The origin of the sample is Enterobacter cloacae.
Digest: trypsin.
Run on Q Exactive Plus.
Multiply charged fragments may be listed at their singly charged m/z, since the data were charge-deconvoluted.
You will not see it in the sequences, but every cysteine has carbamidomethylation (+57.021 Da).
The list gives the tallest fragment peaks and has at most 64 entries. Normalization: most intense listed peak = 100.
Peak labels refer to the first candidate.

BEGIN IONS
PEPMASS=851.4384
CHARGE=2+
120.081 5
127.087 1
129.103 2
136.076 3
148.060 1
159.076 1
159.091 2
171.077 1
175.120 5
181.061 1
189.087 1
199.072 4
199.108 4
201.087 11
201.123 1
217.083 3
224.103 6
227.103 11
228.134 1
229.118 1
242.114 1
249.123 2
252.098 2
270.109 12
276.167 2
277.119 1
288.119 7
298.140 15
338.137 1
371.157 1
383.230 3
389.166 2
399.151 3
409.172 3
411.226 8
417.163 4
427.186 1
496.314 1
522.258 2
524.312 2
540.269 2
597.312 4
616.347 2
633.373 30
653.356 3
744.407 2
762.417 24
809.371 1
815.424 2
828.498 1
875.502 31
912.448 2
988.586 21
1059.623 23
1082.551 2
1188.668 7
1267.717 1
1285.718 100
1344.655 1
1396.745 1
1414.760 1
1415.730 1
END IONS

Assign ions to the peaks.
imm F 120.081, internal-SA 159.076, y1 175.120, a2 189.087, b2-H2O 199.072, internal-EP-CO 199.108, internal-AE 201.087, b2 217.083, internal-EP 227.103, b3-H2O 270.109, y2 276.167, b3 288.119, internal-AEP 298.140, a4 389.166, b4-H2O 399.151, internal-PEAL 411.226, b4 417.163, internal-AEPE 427.186, internal-PEALI 524.312, y5-NH3 616.347, y5 633.373, internal-PEALIE 653.356, y6-H2O 744.407, y6 762.417, b8-H2O 809.371, y7 875.502, y8 988.586, y9 1059.623, y10 1188.668, y11-H2O 1267.717, y11 1285.718, y12-H2O 1396.745, y12 1414.760

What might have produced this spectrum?
ESAEPEALIEPFLTR
Est. probability: 99%

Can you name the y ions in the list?
y1, y2, y5, y6, y7, y8, y9, y10, y11 and y12.